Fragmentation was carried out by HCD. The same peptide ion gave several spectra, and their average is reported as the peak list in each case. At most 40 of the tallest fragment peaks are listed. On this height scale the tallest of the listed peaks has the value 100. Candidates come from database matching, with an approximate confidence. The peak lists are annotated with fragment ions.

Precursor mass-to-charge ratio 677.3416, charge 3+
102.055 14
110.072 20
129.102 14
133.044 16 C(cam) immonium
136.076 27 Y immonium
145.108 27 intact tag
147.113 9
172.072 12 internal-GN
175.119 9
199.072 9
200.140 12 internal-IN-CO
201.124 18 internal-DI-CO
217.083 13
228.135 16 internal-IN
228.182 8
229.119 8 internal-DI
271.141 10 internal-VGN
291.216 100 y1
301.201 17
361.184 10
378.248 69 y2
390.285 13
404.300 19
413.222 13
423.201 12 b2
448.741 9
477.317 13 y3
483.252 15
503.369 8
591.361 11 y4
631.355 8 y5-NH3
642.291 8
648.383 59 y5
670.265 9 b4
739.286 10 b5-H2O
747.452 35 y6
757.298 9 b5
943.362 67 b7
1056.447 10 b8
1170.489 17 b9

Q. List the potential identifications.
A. [iTRAQ4plex]-YDC[Carbamidomethyl]SSADINIVGNVSK[iTRAQ4plex] - secure, 99%

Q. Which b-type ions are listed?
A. b2, b4, b5, b7, b8 and b9.